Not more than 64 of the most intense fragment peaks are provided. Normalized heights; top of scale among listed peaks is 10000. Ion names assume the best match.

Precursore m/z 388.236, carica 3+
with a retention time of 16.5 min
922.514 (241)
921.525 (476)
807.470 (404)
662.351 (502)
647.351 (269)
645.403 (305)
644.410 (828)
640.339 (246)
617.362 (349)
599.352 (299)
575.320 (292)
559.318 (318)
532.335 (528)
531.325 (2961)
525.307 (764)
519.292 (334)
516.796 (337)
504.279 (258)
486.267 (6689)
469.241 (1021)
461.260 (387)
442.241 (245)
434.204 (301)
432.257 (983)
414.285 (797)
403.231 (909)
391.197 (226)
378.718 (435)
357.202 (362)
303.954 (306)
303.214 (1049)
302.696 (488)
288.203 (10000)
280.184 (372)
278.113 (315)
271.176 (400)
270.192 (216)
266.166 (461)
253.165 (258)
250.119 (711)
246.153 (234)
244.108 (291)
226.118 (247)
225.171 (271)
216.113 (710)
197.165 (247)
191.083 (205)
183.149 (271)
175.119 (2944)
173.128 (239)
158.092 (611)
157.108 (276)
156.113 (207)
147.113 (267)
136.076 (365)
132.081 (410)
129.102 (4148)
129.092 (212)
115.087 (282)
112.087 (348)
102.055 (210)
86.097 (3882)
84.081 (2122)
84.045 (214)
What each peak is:
  84.045 imm(E-H2O)
  84.081 imm(K-NH3)
  86.097 imm(L/I)
  102.055 imm(E)
  112.087 imm(R-NH3)
  136.076 imm(Y)
  157.108 y1-H2O
  158.092 y1-NH3
  175.119 y1
  266.166 y4²⁺
  303.214 y2
  391.197 int NYI
  432.257 y3
  461.260 y7²⁺
  516.796 y8-NH3²⁺
  519.292 b4
  525.307 y8²⁺
  531.325 y4
  644.410 y5
  807.470 y6
  921.525 y7
Leading candidate: IKNYIVEKR, 0.99
Intensity explained: 36% | Bonds covered: 8 of 8 | Neutral mass: 1161.686 Da | Stretches of unproven order: none

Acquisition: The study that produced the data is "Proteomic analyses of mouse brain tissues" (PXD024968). The sample is from Mus musculus. enzyme=trypsin. How were the spectra acquired? On Q Exactive HF, using HCD.